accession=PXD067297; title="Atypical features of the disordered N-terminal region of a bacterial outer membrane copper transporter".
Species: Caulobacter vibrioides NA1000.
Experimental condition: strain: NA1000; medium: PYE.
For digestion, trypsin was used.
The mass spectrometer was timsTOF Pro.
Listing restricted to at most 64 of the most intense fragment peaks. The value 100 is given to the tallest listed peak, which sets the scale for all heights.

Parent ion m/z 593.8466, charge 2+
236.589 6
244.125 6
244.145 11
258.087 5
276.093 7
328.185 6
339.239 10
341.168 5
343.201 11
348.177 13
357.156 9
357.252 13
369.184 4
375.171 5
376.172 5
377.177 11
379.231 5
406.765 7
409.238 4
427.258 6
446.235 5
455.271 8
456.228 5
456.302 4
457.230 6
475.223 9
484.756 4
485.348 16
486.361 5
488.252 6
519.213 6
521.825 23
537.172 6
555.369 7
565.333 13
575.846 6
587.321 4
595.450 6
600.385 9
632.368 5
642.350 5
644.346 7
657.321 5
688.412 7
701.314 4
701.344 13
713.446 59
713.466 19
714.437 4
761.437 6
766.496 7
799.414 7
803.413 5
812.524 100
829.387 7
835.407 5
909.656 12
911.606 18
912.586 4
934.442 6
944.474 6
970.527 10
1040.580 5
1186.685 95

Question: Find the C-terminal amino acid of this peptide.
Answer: K, lysine.

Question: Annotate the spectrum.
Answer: b2-H2O = 258.09, internal-VLD = 328.19, y3-H2O = 339.24, b3-H2O = 357.16, y3 = 357.25, b3 = 375.17, y7 2+ = 406.77, internal-VVLD = 427.26, b4-H2O = 456.23, y8 2+ = 456.30, y4 = 485.35, y9 2+ = 521.83, b5 = 587.32, y6 = 713.45, y7 = 812.52, y8 = 911.61, b9 = 1040.58, parent = 1186.69

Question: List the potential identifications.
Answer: [Carbamidomethyl]-SMVVLDKPIK
Chance of being right: 85%
Also possible: none

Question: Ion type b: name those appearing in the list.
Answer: b3, b5 and b9.

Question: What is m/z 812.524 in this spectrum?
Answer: m/z 812.524 is y7: the last 7 residues (VLDKPIK), charge 1+.

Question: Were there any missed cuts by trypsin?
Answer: It has none.